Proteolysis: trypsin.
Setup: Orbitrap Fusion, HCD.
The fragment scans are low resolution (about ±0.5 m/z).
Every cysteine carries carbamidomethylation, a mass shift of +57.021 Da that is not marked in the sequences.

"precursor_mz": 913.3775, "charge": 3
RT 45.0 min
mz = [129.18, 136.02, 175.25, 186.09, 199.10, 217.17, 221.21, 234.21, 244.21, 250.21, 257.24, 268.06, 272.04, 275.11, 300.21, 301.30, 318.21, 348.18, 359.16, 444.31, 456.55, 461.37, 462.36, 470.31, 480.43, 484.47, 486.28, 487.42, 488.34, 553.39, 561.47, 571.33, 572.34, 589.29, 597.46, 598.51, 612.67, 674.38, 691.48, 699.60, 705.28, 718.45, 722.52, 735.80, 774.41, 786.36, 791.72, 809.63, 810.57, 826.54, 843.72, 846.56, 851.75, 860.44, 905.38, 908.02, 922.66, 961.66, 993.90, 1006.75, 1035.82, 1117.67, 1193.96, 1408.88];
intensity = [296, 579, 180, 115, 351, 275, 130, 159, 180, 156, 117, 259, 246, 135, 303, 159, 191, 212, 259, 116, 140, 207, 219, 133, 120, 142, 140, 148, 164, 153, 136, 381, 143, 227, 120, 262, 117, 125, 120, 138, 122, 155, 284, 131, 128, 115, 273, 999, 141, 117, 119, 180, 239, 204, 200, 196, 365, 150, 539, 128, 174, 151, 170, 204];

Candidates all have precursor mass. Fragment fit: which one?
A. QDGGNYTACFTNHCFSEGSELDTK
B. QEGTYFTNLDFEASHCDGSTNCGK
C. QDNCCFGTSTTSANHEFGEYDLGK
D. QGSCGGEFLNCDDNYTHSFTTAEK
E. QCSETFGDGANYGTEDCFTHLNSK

Best fit: E

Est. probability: 0.99
Peak assignments:
mz,ion
234.21,y2
461.37,y4
598.51,y5
699.60,y6
846.56,y7
1006.75,y8
561.47,y9(2+)
1408.88,y12
705.28,y12(2+)
786.36,y13(2+)
843.72,y14(2+)
993.90,y18(2+)
1117.67,y20(2+)
809.63,b15(2+)
129.18,y1-18
217.17,y2-17
444.31,y4-17
359.16,b3-17
488.34,b4-17
589.29,b5-17
348.18,y3 or a3
136.02,immonium Y